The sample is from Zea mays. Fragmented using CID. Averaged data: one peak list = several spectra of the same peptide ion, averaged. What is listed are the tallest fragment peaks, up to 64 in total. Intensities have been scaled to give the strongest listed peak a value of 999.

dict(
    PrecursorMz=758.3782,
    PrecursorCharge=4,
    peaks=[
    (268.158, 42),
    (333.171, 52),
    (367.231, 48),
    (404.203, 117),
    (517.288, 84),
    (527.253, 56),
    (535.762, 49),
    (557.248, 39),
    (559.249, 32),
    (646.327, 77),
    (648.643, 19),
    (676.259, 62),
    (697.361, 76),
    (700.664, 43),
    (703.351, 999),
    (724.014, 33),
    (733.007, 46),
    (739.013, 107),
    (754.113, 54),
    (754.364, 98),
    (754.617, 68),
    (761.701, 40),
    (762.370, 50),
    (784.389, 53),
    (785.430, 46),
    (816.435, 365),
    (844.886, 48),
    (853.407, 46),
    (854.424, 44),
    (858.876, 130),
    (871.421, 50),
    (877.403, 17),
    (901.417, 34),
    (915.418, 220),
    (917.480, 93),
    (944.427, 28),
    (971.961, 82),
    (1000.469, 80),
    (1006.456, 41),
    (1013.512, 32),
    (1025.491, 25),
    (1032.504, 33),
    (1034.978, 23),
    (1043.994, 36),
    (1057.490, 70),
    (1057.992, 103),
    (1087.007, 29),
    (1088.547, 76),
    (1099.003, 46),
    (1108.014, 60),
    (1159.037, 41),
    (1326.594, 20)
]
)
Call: APVVC(+57.02)GISSLGYDHMEILGNTLGEIAGEK (0.99)
Modifications: carbamidomethylation on C5; Molecular formula: C131H212N34O44S2; Calculated mass: 3029.4838 Da; Residues whose order the peaks leave open: A1-V3, G6-I7, L10-E16, G27-K29
Peak labels: [(333.171, "y3"), (404.203, "y4"), (517.288, "y5"), (646.327, "y6"), (703.351, "y7"), (816.435, "y8"), (917.480, "y9"), (1088.547, "y11"), (268.158, "b3"), (367.231, "b4"), (527.253, "b5"), (697.361, "b7"), (784.389, "b8"), (871.421, "b9"), (858.876, "b16^2"), (915.418, "b17^2"), (971.961, "b18^2"), (1000.469, "b19^2"), (1057.490, "b20^2"), (1108.014, "b21^2"), (1013.512, "y10-18"), (535.762, "y11-18^2"), (1159.037, "y22-17^2"), (853.407, "b9-18"), (1099.003, "b21-18^2"), (754.113, "precursor-17^4"), (754.364, "precursor-17^4 13C"), (754.617, "precursor-17^4 13C2"), (854.424, "b9-18 13C"), (1057.992, "b20^2 13C")]